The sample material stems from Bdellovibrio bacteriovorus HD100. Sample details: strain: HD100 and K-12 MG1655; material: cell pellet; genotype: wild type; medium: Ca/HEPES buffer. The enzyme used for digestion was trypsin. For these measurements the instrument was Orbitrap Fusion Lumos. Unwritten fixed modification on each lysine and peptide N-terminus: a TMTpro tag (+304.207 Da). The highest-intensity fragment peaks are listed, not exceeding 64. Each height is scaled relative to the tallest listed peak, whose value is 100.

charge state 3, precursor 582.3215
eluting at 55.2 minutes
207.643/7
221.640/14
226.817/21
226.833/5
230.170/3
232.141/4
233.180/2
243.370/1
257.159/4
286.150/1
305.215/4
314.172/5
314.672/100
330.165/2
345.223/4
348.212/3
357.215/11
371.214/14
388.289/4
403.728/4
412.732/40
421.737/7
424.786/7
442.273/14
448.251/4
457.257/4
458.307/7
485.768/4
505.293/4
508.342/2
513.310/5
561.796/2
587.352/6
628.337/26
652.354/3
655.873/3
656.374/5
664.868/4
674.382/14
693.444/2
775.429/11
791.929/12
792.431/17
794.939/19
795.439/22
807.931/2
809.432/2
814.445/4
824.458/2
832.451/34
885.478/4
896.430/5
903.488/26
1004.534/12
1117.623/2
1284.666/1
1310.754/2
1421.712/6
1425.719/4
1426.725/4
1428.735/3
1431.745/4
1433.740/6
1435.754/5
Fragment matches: y2+ +GR at 232.141, y3+ +I at 345.223, y4+ +L at 458.307, y5+ +E at 587.352, y6+ +S at 674.382, y7+ +T at 775.429, y8+ +G at 832.451, y9+ +A at 903.488, y10+ +T at 1004.534, y11+ +L at 1117.623, b1+ +H at 442.273, b1++ at 221.640, b2+ +A at 513.310, b2++ at 257.159, b3+ +D at 628.337, b3++ at 314.672, b4++ +L at 371.214, b5++ +T at 421.737, b6++ +A at 457.257, b7++ +G at 485.768, y6-H2O+ at 656.374, y8-H2O+ at 814.445, y9-H2O+ at 885.478, b5-H2O+ at 824.458, b5-H2O++ at 412.732, b6-H2O++ at 448.251, int DLT at 330.165, intact tag at 305.215
Ranking:
1) HADLTAGTSELIGR - 99%
Mods: only the fixed ones; Precursor error: -0.8 ppm; Backbone bonds with an ion: 12 of 13; Organism: Bdellovibrio bacteriovorus; Observed mass: 1743.943 Da